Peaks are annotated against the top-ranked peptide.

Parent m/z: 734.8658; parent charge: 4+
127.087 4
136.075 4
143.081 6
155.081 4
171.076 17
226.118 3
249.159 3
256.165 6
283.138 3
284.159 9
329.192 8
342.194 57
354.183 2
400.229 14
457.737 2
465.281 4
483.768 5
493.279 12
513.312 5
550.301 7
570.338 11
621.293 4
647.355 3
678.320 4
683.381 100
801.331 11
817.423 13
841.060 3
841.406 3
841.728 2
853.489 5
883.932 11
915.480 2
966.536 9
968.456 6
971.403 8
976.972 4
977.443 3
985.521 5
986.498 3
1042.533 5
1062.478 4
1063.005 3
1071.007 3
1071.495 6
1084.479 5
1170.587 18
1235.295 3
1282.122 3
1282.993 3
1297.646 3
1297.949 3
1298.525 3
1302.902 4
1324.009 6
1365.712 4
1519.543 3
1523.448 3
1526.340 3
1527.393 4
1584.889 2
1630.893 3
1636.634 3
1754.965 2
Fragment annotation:
y_3 +GPR: 329.192
y_4 +A: 400.229
y_5 +I: 513.312
y_6 +G: 570.338
y_7 +P(+15.99): 683.381
y_7++: 342.194
y_9 +GL: 853.489
y_10 +P(+15.99): 966.536
y_10++: 483.768
y_19++: 883.932
b_2 +GP: 155.081
b_3 +A: 226.118
b_4 +G: 283.138
b_6 +PI: 493.279
b_7 +G: 550.301
b_8 +P: 647.355
b_10 +P(+15.99)G: 817.423
b_12 +PA: 985.521
b_13 +G: 1042.533
b_14 +Q: 1170.587
b_25++: 1071.007
b_23-H2O++: 976.972
b_23-NH3++: 977.443
b_25-NH3++: 1062.478
a_2: 127.087
a_6: 465.281
internal P(+15.99)G-CO: 143.081
internal P(+15.99)G: 171.076
internal P(+15.99)GL: 284.159
Top hit: GPAGPIGPP(+15.99)GPAGQP(+15.99)GDKGEGGSP(+15.99)GLP(+15.99)GIAGPR
Estimated confidence: moderate
Observed mass: 2935.434 Da

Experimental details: Proteins were digested with trypsin. Spectrometer: LTQ Orbitrap Velos.